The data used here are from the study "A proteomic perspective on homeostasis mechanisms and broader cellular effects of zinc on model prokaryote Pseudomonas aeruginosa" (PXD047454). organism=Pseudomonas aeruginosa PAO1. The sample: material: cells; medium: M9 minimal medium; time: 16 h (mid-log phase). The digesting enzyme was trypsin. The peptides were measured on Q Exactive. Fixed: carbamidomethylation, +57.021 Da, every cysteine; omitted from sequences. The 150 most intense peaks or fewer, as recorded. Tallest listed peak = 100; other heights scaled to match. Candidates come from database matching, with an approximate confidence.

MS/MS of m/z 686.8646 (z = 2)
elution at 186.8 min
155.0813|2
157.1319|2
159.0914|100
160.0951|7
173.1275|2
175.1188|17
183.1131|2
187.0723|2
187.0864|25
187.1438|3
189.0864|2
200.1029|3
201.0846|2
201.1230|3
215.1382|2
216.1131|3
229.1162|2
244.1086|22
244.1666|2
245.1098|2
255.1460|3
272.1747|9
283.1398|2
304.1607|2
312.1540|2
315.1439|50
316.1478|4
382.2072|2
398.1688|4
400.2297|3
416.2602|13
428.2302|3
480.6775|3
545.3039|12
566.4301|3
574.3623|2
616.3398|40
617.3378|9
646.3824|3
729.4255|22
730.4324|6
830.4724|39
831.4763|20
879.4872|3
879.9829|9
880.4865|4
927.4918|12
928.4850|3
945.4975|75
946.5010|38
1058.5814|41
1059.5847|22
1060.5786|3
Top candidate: AGWLDTLAEQLR (near certain, 99%)
PTMs: none
Precursor error: -0.0 ppm
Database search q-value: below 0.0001
Protein match: Gluconokinase (PA2321, G3XD53)
Residues: 60-71
Species: Pseudomonas aeruginosa
Peak assignments: 175.1188 y1 | 416.2602 y3 | 545.3039 y4 | 616.3398 y5 | 729.4255 y6 | 830.4724 y7 | 945.4975 y8 | 1058.5814 y9 | 315.1439 b3 | 428.2302 b4 | 927.4918 y8-H2O | 187.1438 int TL-CO | 201.0846 int AE | 201.1230 int LD-CO | 215.1382 int TL | 216.1131 int GW-CO | 229.1162 int LD | 244.1086 int GW | 159.0914 imm(W) | 160.0951 imm(W) isotope | 245.1098 int GW isotope | 316.1478 b3 isotope | 617.3378 y5 isotope | 730.4324 y6 isotope | 831.4763 y7 isotope | 946.5010 y8 isotope | 1059.5847 y9 isotope | 1060.5786 y9 2nd isotope